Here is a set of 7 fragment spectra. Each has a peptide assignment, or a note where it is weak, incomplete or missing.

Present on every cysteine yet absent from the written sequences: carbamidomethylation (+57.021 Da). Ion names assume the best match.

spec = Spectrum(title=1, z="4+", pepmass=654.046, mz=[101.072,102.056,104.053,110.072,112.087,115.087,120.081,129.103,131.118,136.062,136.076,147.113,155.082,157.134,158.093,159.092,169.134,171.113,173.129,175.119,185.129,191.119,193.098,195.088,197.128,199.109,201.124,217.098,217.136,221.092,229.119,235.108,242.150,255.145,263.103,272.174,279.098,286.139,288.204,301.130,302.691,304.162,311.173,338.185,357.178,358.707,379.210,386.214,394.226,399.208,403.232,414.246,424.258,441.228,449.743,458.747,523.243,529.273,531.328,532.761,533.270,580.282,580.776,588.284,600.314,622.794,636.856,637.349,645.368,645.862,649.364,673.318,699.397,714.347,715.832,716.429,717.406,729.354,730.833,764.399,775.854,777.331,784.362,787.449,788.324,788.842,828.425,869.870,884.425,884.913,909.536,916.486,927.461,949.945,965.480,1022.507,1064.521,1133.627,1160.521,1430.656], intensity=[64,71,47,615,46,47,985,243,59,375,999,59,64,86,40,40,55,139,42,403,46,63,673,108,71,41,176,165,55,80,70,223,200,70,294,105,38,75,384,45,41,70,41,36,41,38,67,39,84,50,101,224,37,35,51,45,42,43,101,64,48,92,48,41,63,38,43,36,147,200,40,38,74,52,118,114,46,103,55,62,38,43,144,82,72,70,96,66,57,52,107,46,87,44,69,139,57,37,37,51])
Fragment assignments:
* 175.119 = y1
* 304.162 = y2
* 403.232 = y3
* 531.328 = y4
* 358.707 = y6(2+)
* 787.449 = y7
* 394.226 = y7(2+)
* 916.486 = y8
* 458.747 = y8(2+)
* 588.284 = y11(2+)
* 784.362 = y22(3+)
* 263.103 = b2
* 158.093 = y1-NH3
* 449.743 = y8-H2O(2+)
* 622.794 = y12-H3PO4(2+)
* 1430.656 = y14-H3PO4
* 715.832 = y14-H3PO4(2+)
* 884.425 = y17-H3PO4(2+)
* 949.945 = y18-H3PO4(2+)
* 235.108 = a2
* 242.150 = int(LGA)
* 286.139 = int(DLG)
* 338.185 = int(SLH)
* 357.178 = int(DLGA)
* 101.072 = imm Q
* 102.056 = imm E
* 104.053 = imm M
* 110.072 = imm H
* 112.087 = imm R-NH3
* 120.081 = imm F
Top candidate: FDLGALMSLHGES[+79.9663]GSDEAGQKVER
Confidence: high, 90%
Alternatives: FDLGALMSLHGESGS[+79.9663]DEAGQKVER (very low, 5%)
Positional isomers that this scan does not fully resolve.

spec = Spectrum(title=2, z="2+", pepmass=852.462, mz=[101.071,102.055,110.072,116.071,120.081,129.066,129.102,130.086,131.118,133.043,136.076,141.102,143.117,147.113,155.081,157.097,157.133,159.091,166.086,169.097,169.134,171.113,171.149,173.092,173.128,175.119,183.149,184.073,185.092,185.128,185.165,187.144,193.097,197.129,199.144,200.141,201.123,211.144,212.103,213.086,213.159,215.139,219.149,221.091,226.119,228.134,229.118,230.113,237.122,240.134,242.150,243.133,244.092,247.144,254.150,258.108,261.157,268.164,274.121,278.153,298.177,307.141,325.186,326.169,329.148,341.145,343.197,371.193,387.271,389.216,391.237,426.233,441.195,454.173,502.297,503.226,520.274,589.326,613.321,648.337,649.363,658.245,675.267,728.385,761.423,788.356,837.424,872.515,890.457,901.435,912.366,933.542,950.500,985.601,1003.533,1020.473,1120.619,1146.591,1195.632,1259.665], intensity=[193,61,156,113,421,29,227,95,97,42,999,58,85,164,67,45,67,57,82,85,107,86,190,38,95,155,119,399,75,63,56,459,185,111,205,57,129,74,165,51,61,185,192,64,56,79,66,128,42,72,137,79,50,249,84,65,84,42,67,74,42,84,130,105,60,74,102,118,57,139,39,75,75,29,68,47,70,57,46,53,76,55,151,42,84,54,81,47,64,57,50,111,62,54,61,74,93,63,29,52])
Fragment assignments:
* 147.113 = y1
* 261.157 = y2
* 389.216 = y4
* 502.297 = y5
* 649.363 = y6
* 837.424 = y8
* 950.500 = y9
* 1120.619 = y11
* 274.121 = b2
* 129.102 = y1-H2O
* 130.086 = y1-NH3
* 120.081 = imm F
* 133.043 = imm C(cam)
Top candidate: LCGGPVGLLGMFLGANK
Confidence: high, 90%
Alternatives: -

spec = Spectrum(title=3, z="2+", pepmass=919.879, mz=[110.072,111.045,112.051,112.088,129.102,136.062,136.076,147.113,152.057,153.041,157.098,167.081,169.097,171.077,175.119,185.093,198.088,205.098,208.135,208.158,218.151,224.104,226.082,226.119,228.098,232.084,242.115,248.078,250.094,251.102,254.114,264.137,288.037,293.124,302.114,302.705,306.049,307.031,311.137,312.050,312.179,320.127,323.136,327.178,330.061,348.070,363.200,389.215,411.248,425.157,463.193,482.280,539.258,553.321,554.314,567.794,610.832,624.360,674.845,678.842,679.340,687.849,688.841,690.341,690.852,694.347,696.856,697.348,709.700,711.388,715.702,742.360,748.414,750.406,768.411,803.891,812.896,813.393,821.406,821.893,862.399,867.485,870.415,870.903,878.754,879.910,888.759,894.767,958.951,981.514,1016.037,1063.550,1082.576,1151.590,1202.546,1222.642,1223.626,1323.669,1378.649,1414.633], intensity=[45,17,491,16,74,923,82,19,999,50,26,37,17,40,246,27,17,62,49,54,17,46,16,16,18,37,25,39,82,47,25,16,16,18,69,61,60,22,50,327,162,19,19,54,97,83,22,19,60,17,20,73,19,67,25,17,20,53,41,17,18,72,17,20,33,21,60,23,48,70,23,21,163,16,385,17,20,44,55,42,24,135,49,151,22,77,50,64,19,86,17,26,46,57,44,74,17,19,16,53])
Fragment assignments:
* 175.119 = y1
* 312.179 = y2
* 411.248 = y3
* 482.280 = y4
* 553.321 = y5
* 624.360 = y6
* 711.388 = y7
* 768.411 = y8
* 867.485 = y9
* 981.514 = y10
* 1082.576 = y11
* 251.102 = b2
* 750.406 = y8-H2O
* 1151.590 = y12-H3PO4
* 1222.642 = y13-H3PO4
* 1323.669 = y14-H3PO4
* 320.127 = b3-H3PO4
* 870.903 = precursor-H3PO4(2+)
* 110.072 = imm H
* 112.088 = imm R-NH3
* 136.076 = imm Y
Top candidate: YSS[+79.9663]TAS[+79.9663]TNVGSAAAVHR
Confidence: moderate, 70%
Alternatives: YSS[+79.9663]T[+79.9663]ASTNVGSAAAVHR (very low, 10%); YSST[+79.9663]AS[+79.9663]TNVGSAAAVHR (very low, 10%)
Positional isomers that this scan does not fully resolve.

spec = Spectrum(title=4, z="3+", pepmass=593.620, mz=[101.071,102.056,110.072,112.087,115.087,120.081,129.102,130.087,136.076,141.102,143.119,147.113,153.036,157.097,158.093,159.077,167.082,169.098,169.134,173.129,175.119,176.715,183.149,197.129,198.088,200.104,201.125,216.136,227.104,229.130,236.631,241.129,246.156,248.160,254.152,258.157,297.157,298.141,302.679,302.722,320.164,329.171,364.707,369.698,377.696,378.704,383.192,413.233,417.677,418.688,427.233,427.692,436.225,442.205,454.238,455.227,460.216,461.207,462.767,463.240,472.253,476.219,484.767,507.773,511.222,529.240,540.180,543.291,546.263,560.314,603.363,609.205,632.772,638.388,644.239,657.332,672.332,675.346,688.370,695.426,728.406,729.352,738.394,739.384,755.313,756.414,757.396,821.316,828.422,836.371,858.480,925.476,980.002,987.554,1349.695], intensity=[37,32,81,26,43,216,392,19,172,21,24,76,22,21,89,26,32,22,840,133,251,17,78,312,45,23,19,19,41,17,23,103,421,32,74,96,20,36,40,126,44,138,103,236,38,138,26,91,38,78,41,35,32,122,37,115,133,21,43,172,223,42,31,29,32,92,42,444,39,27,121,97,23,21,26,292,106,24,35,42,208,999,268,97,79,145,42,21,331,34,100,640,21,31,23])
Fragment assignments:
* 175.119 = y1
* 246.156 = y2
* 472.253 = y4
* 236.631 = y4(2+)
* 543.291 = y5
* 672.332 = y6
* 729.352 = y7
* 828.422 = y8
* 925.476 = y9
* 463.240 = y9(2+)
* 258.157 = b2
* 540.180 = b4
* 755.313 = b6
* 427.692 = b7(2+)
* 476.219 = b8(2+)
* 158.093 = y1-NH3
* 229.130 = y2-NH3
* 454.238 = y4-H2O
* 455.227 = y4-NH3
* 241.129 = b2-NH3
* 442.205 = b4-H3PO4
* 529.240 = b5-H3PO4
* 609.205 = b5-H2O
* 657.332 = b6-H3PO4
* 329.171 = b6-H3PO4(2+)
* 836.371 = b7-H2O
* 378.704 = b7-H3PO4(2+)
* 418.688 = b7-H2O(2+)
* 427.233 = b8-H3PO4(2+)
* 129.102 = int(VG-CO)
* 141.102 = int(AP-CO)
* 157.097 = int(VG)
* 169.098 = int(AP)
* 169.134 = int(VP-CO)
* 197.129 = int(VP)
* 216.136 = int(SK)
* 227.104 = int(PE)
* 254.152 = int(PVG)
* 298.141 = int(EAP)
* 383.192 = int(PVGE)
* 102.056 = imm E
* 112.087 = imm R-NH3
Top candidate: TRS[+79.9663]DSKVPVGEAPEAR
Confidence: moderate, 80%
Alternatives: TRSDS[+79.9663]KVPVGEAPEAR (very low, 20%)
Positional isomers that this scan does not fully resolve.

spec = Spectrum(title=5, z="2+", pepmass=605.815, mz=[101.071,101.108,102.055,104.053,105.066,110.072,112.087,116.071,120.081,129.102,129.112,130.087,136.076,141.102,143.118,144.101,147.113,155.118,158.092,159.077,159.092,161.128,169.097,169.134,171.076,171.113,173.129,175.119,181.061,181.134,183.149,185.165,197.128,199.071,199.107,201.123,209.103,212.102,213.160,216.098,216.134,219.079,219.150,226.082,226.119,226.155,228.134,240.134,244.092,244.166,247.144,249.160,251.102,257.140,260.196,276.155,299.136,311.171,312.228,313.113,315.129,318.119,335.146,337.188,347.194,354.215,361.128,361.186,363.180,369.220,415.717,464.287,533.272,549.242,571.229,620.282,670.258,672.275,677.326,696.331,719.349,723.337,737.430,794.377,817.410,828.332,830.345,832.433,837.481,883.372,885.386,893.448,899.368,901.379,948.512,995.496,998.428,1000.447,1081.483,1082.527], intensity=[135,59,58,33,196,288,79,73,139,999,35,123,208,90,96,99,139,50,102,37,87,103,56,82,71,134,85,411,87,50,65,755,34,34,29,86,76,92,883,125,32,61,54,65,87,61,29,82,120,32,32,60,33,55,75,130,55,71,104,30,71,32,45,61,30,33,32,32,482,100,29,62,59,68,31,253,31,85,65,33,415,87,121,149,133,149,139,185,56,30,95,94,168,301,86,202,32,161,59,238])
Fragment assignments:
* 175.119 = y1
* 363.180 = y3
* 549.242 = y5
* 620.282 = y6
* 719.349 = y7
* 832.433 = y8
* 995.496 = y9
* 1082.527 = y10
* 216.134 = b2
* 158.092 = y1-NH3
* 199.107 = b2-NH3
* 361.186 = b3-H2O
* 101.108 = a1
* 244.092 = int(ADG)
* 315.129 = int(AADG)
* 104.053 = imm M
* 112.087 = imm R-NH3
* 129.112 = imm R
* 136.076 = imm Y
Top candidate: KSYIVAADGMR
Confidence: very high, 99%
Alternatives: -

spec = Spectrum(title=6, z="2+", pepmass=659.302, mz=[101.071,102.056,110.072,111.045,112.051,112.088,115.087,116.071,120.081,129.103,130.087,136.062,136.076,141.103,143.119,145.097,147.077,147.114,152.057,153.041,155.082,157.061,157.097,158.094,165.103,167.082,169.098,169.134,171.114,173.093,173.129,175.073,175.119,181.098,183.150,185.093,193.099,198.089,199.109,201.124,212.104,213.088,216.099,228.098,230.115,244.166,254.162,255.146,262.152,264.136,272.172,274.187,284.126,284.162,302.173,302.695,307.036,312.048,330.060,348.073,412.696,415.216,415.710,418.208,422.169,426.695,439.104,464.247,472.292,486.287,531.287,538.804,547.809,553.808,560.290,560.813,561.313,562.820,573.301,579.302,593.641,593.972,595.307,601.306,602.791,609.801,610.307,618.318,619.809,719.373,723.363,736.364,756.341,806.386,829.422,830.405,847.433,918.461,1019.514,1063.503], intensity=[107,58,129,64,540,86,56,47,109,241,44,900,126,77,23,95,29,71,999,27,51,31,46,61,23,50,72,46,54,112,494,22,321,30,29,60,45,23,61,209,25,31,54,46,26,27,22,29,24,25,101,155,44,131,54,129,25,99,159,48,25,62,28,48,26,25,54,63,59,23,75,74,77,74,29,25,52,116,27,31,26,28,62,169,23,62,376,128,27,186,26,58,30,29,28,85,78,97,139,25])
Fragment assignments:
* 175.119 = y1
* 262.152 = y2
* 201.124 = b2
* 302.173 = b3
* 158.094 = y1-NH3
* 418.208 = y4-H3PO4
* 531.287 = y5-H3PO4
* 618.318 = y6-H3PO4
* 719.373 = y7-H3PO4
* 847.433 = y8-H3PO4
* 918.461 = y9-H3PO4
* 1019.514 = y10-H3PO4
* 284.162 = b3-H2O
* 173.129 = a2
* 610.307 = precursor-H3PO4(2+)
* 101.071 = imm Q
* 112.088 = imm R-NH3
Top candidate: SITAQTSLS[+79.9663]SSR
Confidence: low, 50%
Alternatives: SITAQTSLSS[+79.9663]SR (very low, 30%)
Positional isomers that this scan does not fully resolve.

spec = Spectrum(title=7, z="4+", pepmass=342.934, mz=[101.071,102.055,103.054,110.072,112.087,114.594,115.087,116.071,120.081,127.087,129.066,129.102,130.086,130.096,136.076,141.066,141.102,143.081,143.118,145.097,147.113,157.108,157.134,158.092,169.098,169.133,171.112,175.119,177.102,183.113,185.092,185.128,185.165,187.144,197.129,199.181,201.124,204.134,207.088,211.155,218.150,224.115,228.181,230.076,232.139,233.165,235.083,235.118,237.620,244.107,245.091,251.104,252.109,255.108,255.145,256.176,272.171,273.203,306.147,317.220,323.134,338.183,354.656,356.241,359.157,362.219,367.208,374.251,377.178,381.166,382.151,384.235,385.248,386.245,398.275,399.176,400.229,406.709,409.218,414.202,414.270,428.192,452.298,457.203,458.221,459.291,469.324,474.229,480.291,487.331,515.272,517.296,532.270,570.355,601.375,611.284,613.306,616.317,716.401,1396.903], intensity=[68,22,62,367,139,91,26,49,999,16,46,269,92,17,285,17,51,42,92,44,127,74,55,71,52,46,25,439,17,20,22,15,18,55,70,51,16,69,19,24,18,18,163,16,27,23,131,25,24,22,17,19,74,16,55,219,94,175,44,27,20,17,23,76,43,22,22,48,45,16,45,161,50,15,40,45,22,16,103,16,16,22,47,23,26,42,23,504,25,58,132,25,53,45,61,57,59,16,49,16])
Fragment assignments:
* 175.119 = y1
* 377.178 = y3
* 474.229 = y4
* 237.620 = y4(2+)
* 611.284 = y5
* 306.147 = y5(2+)
* 256.176 = b2
* 384.235 = b3
* 157.108 = y1-H2O
* 158.092 = y1-NH3
* 457.203 = y4-NH3
* 354.656 = y6-NH3(2+)
* 428.192 = y7-NH3(2+)
* 120.081 = b2-NH3(2+)
* 367.208 = b3-NH3
* 480.291 = b4-NH3
* 228.181 = a2
* 356.241 = a3
* 185.092 = int(PS)
* 224.115 = int(NH-CO)
* 235.118 = int(HP)
* 252.109 = int(NH)
* 399.176 = int(FNH)
* 101.071 = imm Q
* 110.072 = imm H
* 112.087 = imm R-NH3
Top candidate: RVQLFNHPSDR
Confidence: very high, 99%
Alternatives: -

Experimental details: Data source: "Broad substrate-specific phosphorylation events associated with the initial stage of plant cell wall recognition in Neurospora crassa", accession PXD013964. The sample is from Neurospora crassa. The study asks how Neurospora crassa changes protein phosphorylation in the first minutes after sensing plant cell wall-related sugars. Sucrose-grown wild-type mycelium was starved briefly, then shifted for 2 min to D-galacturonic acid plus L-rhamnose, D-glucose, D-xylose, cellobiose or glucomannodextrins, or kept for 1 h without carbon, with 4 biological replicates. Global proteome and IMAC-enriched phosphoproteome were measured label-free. Cleavage enzyme: trypsin. Spectra from Q Exactive.